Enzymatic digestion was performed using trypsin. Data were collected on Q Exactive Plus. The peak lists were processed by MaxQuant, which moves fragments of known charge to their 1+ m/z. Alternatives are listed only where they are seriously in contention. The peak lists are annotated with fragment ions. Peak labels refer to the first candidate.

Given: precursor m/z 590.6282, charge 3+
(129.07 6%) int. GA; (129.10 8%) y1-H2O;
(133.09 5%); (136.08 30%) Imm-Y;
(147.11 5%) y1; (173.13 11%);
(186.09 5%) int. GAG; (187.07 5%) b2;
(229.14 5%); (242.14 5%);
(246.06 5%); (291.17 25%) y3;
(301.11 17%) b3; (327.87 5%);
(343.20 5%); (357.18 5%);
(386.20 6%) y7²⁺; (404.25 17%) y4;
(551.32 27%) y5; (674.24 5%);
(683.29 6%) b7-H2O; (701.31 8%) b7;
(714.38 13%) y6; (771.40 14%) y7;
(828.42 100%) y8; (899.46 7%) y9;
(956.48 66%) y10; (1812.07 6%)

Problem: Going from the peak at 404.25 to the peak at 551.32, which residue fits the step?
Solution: Observed 147.07, residue mass 147.07, matched to phenylalanine (F).

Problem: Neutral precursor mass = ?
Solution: Result 1768.863 Da; calc: (m/z − 1.00728) × 3.

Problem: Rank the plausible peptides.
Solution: ADNLEASLGAGGYFLGSK - very high